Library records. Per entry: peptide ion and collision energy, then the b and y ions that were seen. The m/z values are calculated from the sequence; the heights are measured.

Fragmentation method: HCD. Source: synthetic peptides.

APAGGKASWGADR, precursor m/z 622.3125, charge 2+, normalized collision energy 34
mass=169.097, height=280 (b2)
mass=175.119, height=190 (y1)
mass=240.134, height=80 (b3)
mass=290.146, height=10 (y2)
mass=297.156, height=60 (b4)
mass=354.177, height=50 (b5)
mass=361.183, height=20 (y3)
mass=418.204, height=90 (y4)
mass=445.728, height=30 (y8^2+)
mass=474.238, height=30 (y9^2+)
mass=482.272, height=100 (b6)
mass=502.749, height=180 (y10^2+)
mass=538.268, height=210 (y11^2+)
mass=553.309, height=40 (b7)
mass=586.794, height=999 (y12^2+)
mass=604.284, height=110 (y5)
mass=640.341, height=20 (b8)
mass=691.316, height=240 (y6)
mass=762.353, height=370 (y7)
mass=826.421, height=10 (b9)
mass=890.448, height=70 (y8)
mass=947.469, height=110 (y9)
mass=1004.491, height=300 (y10)
mass=1069.506, height=30 (b12)
mass=1075.528, height=360 (y11)
mass=1172.581, height=30 (y12)

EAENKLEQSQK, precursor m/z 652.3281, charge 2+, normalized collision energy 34
mass=147.113, height=689 (y1)
mass=201.087, height=480 (b2)
mass=275.171, height=170 (y2)
mass=330.130, height=60 (b3)
mass=362.203, height=500 (y3)
mass=430.745, height=40 (y7^2+)
mass=487.767, height=350 (y8^2+)
mass=490.262, height=380 (y4)
mass=552.288, height=160 (y9^2+)
mass=572.267, height=70 (b5)
mass=587.807, height=280 (y10^2+)
mass=619.305, height=659 (y5)
mass=685.352, height=290 (b6)
mass=732.389, height=999 (y6)
mass=814.394, height=190 (b7)
mass=860.484, height=330 (y7)
mass=974.527, height=430 (y8)
mass=1029.485, height=60 (b9)
mass=1103.569, height=260 (y9)

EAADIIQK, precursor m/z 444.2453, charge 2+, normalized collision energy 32
mass=147.113, height=540 (y1)
mass=201.087, height=163 (b2)
mass=251.173, height=41 (y4^2+)
mass=275.171, height=764 (y2)
mass=388.255, height=928 (y3)
mass=501.340, height=642 (y4)
mass=616.366, height=999 (y5)
mass=687.404, height=724 (y6)
mass=758.441, height=112 (y7)

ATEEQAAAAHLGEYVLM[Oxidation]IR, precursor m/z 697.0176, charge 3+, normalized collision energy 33
mass=173.092, height=310 (b2)
mass=175.119, height=210 (y1)
mass=288.203, height=100 (y2)
mass=302.135, height=130 (b3)
mass=431.177, height=130 (b4)
mass=435.238, height=100 (y3)
mass=548.323, height=250 (y4)
mass=559.236, height=40 (b5)
mass=623.834, height=390 (y10^2+)
mass=647.391, height=130 (y5)
mass=659.353, height=170 (y11^2+)
mass=694.871, height=240 (y12^2+)
mass=730.390, height=340 (y13^2+)
mass=765.909, height=549 (y14^2+)
mass=810.454, height=190 (y6)
mass=829.938, height=210 (y15^2+)
mass=894.459, height=270 (y16^2+)
mass=939.497, height=100 (y7)
mass=958.980, height=260 (y17^2+)
mass=996.518, height=999 (y8)
mass=1109.602, height=519 (y9)
mass=1246.661, height=220 (y10)
mass=1317.698, height=110 (y11)
mass=1388.735, height=80 (y12)

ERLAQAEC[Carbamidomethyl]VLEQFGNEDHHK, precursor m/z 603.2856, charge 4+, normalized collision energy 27
mass=147.113, height=120 (y1)
mass=284.172, height=90 (y2)
mass=299.669, height=160 (b5^2+)
mass=335.188, height=130 (b6^2+)
mass=399.709, height=140 (b7^2+)
mass=421.231, height=60 (y3)
mass=451.878, height=40 (y11^3+)
mass=470.272, height=130 (b4)
mass=479.724, height=140 (b8^2+)
mass=492.220, height=60 (y8^2+)
mass=529.258, height=130 (b9^2+)
mass=538.244, height=140 (y13^3+)
mass=556.249, height=150 (y9^2+)
mass=598.331, height=460 (b5)
mass=620.771, height=400 (y10^2+)
mass=669.368, height=490 (b6)
mass=677.313, height=999 (y11^2+)
mass=726.847, height=490 (y12^2+)
mass=798.410, height=420 (b7)
mass=806.862, height=929 (y13^2+)
mass=836.365, height=140 (y7)
mass=871.384, height=120 (y14^2+)
mass=906.902, height=100 (y15^2+)
mass=958.441, height=160 (b8)
mass=983.433, height=140 (y8)
mass=1057.510, height=60 (b9)
mass=1240.534, height=50 (y10)

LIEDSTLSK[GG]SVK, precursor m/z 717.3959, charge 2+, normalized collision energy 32
mass=147.113, height=100 (y1)
mass=227.175, height=480 (b2)
mass=246.181, height=30 (y2)
mass=333.213, height=130 (y3)
mass=356.218, height=60 (b3)
mass=471.245, height=50 (b4)
mass=482.277, height=10 (y8^2+)
mass=539.791, height=20 (y9^2+)
mass=575.351, height=160 (y4)
mass=604.312, height=40 (y10^2+)
mass=659.325, height=30 (b6)
mass=660.854, height=40 (y11^2+)
mass=662.383, height=509 (y5)
mass=775.467, height=300 (y6)
mass=876.515, height=250 (y7)
mass=963.547, height=360 (y8)
mass=1078.574, height=509 (y9)
mass=1207.616, height=999 (y10)
mass=1320.701, height=50 (y11)